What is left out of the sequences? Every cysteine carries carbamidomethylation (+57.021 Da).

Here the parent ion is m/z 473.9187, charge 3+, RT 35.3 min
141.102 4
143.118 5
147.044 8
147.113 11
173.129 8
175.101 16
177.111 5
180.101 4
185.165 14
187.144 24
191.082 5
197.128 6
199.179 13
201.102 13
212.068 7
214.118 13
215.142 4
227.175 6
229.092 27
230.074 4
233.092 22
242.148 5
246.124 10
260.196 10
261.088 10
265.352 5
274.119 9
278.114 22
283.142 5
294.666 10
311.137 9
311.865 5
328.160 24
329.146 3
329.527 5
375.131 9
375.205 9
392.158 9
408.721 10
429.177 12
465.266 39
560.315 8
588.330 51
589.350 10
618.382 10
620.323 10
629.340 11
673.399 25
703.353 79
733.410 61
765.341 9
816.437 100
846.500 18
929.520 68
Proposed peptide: YNNVLLDGRPMK
Certainty: 99%
Could also be: nothing close
Mods: none | Calculated monoisotopic mass: 1418.7340 Da | Share of listed intensity explained: 58% | Backbone bonds with an ion: 8 of 11 | Order not fixed by the main ion series: Y1-N2, G8-R9, P10-M11
Peak identities:
y1	147.113
int. LL-CO	199.179
int. NV	214.118
int. LL	227.175
int. NN	229.092
b2-NH3	261.088
b2	278.114
y5^2	294.666
int. NNV	328.160
b3-NH3	375.131
y3	375.205
b3	392.158
y7^2	408.721
y8^2	465.266
y5	588.330
y11-NH3^2	620.323
y6	703.353
y7	816.437
y8	929.520

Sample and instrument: Material from Arabidopsis thaliana was analysed. Proteins were digested with trypsin.